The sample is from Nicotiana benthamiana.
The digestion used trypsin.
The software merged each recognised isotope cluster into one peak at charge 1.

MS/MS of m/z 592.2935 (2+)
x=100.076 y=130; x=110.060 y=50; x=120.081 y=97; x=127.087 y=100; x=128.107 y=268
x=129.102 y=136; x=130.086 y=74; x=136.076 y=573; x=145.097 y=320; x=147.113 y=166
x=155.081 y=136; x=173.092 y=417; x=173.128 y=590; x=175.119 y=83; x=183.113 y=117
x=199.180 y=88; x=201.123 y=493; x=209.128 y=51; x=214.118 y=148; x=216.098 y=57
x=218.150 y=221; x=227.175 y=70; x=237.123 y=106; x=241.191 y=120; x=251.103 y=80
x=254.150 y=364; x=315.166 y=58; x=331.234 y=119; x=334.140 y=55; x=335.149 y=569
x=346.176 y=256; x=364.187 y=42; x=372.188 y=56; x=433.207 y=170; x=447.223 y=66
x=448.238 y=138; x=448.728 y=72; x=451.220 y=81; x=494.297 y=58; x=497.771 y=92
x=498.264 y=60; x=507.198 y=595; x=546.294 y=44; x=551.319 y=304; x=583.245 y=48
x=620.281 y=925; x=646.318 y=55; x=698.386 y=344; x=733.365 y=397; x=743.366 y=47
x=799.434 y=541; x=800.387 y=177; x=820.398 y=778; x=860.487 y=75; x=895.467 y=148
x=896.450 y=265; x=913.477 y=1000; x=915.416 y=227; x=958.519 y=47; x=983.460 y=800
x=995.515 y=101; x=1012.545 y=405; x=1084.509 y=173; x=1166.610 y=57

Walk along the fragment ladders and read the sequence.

In neutral form, the 2+ precursor at m/z 592.2935 has a mass of 1182.572 Da.

y fragments, read from the C-terminus, starting with one water and one proton (19.018):
y1 175.119: +156.101 = R
y2 335.149: +160.030 = C(+57.02)
y4 507.198: +172.049 = a mass that would fit D + G
y5 620.281: +113.083 = L/I
y6 733.365: +113.084 = L/I
y7 820.398: +87.033 = S
y8 983.460: +163.062 = Y
y9 1084.509: +101.049 = T
Step from the final y ion to the whole peptide (MH+): 99.07 = V

b series, read from the N-terminus, starting from a proton (1.007):
b2 201.123: +200.116 = a mass that would fit L/I + S, or T + V
b3 364.187: +163.064 = Y
b4 451.220: +87.033 = S

Together the steps give VTYSLL[172.049 Da]C(+57.02)R, with each open stretch written as its mass. Each L may be isoleucine.

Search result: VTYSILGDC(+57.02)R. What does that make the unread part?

GD weighs 172.048, for the gap of 172.049.
Calculated mass 1182.570 Da; observed 1182.572 Da.

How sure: 99%
Fragment assignments:
136.08	Y immonium
173.13	a2
175.12	y1
183.11	b2-H2O
199.18	IL-CO internal
201.12	b2
227.18	IL internal
251.10	YS internal
335.15	y2
346.18	b3-H2O
364.19	b3
433.21	b4-H2O
451.22	b4
507.20	y4
546.29	b5-H2O
620.28	y5
733.37	y6
820.40	y7
983.46	y8
1084.51	y9